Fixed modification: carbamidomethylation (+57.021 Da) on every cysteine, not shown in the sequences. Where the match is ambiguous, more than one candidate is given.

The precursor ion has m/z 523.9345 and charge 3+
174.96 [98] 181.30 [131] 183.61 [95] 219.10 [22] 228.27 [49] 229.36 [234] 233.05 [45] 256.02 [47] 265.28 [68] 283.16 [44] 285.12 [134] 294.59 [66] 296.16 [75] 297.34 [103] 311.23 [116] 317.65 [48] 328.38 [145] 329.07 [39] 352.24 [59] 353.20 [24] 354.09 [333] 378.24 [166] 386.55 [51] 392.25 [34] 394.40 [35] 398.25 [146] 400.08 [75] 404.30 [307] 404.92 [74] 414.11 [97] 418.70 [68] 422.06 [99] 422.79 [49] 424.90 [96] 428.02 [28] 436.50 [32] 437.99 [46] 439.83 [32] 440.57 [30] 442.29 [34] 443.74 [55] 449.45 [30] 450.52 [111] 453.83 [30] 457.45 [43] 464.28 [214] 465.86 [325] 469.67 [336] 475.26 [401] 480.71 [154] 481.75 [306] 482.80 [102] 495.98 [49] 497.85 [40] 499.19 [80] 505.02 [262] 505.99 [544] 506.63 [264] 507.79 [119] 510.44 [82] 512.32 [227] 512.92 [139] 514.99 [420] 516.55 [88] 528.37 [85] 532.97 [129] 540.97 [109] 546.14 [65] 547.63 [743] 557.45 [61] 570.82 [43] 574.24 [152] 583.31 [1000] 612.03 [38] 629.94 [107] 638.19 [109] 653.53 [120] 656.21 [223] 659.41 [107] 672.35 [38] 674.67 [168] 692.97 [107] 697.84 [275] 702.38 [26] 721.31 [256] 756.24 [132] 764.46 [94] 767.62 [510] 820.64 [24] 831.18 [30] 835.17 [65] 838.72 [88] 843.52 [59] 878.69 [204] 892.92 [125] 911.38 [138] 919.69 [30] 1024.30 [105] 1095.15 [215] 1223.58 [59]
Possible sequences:
1. TYEDALAFIAAGATR: highly likely
Modified residues: none | Molecular formula: C70H108N18O23 | Calculated mass: 1568.7835 Da | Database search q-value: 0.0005 | Protein's organism: Trichococcus patagoniensis | Precursor neutral mass: 1568.782 Da | Residues the ladder does not order: T1-Y2, E3-A5, L6-A7, A13-T14
Peaks accounted for:
ion	m/z
y1	174.96
y4	404.30
y5	475.26
y7	659.41
y10 2+	495.98
y13 2+	653.53
b2	265.28
b7	764.46
b8	911.38
b9	1024.30
b9 2+	512.92
b12	1223.58
y6-H2O	528.37

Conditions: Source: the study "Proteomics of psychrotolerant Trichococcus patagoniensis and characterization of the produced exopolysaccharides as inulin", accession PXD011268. Sample from Trichococcus patagoniensis. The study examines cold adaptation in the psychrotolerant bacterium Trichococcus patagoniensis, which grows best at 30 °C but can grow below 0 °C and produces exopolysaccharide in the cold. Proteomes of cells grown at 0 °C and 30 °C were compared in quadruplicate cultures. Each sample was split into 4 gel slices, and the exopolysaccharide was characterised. Experimental condition: strain: DSM 18806T; material: cells; treatment: growth at 30 °C; extract: French press lysate, in-gel tryptic digest; fraction: gel slice c. Enzyme used for proteolysis: trypsin. Fragmentation: CID; instrument: LTQ Orbitrap. Expect fragment mass errors of up to 0.5 m/z.